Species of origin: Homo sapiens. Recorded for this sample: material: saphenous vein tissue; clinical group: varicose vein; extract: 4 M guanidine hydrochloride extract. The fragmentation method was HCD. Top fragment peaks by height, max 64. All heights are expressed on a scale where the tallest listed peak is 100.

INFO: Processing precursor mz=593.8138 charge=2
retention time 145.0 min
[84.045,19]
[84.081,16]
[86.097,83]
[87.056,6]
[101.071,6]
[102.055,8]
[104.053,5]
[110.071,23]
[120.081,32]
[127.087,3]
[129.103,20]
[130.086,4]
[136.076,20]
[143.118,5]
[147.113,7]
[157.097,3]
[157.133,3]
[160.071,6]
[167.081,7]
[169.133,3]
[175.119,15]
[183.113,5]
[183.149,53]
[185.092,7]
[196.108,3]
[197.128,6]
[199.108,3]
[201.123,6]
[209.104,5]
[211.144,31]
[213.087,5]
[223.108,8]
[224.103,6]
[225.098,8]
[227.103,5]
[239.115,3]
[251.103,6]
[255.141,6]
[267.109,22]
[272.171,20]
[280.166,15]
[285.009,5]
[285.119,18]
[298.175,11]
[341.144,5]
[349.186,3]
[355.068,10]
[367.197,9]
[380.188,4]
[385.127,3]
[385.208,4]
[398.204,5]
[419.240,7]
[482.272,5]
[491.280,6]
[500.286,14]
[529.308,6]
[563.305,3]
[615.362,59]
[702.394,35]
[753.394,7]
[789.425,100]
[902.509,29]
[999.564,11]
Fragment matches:
- 86.097: imm L/I
- 120.081: imm F
- 157.097: int SP-CO
- 160.071: a2
- 167.081: int SP-H2O
- 169.133: int PV-CO
- 175.119: y1
- 183.113: int LS-H2O
- 183.149: int PL-CO
- 185.092: int SP
- 197.128: int PV
- 201.123: int LS
- 211.144: int PL
- 267.109: b3-H2O
- 272.171: y2
- 280.166: int SPL-H2O
- 285.119: b3
- 298.175: int SPL
- 385.208: int SPLS
- 398.204: b4
- 419.240: y3
- 491.280: y9-H2O^2+
- 500.286: y9^2+
- 615.362: y5
- 702.394: y6
- 789.425: y7
- 902.509: y8
- 999.564: y9
Best match: [+43.0058]-GSPLSSPVFPR (confident, 99%)
Modifications: carbamylation on the N-terminus
Calculated monoisotopic mass: 1185.6142 Da
Share of listed intensity explained: 70%
Source protein: Desmin (DES, P17661)
Position in protein: 27-37
Organism: Homo sapiens
Observed mass: 1185.613 Da